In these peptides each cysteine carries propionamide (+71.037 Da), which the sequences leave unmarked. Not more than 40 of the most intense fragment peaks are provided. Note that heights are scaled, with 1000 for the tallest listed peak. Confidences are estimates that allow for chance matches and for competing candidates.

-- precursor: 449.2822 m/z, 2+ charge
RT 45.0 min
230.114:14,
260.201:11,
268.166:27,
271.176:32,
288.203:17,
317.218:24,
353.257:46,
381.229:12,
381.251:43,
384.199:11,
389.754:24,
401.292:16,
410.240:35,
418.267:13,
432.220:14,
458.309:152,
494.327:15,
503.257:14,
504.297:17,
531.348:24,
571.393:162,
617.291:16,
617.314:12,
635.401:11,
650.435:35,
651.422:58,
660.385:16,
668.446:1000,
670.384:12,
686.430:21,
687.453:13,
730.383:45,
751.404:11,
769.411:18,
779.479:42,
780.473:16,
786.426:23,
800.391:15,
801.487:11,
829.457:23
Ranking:
  TQPLGLLR (prob. 99%)
Molecular formula: C40H72N12O11 | Theoretical neutral mass: 896.5444 Da | Precursor mass error: +6.1 ppm | Matched intensity: 74% | Bond coverage: 5 of 7 | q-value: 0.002 | Protein match: Myeloid-associated differentiation marker (MYADM, Q96S97) | Residues: 33-40 | Protein's organism: Homo sapiens | Precursor neutral mass: 896.550 Da
What each peak is:
y6: 668.446
y5: 571.393
y4: 458.309
y6-17: 651.422
internal-PLGL: 381.251
y7-17: 779.479
y2-17: 271.176
internal-PLG: 268.166
y2: 288.203
y3: 401.292
b2: 230.114

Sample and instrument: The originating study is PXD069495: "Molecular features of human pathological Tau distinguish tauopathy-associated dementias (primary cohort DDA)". The sample was obtained from Homo sapiens. Sample conditions: material: cerebral cortex; clinical group: chronic traumatic encephalopathy; extract: sarkosyl-insoluble fraction. Protease used: trypsin. MS instrument: timsTOF Pro.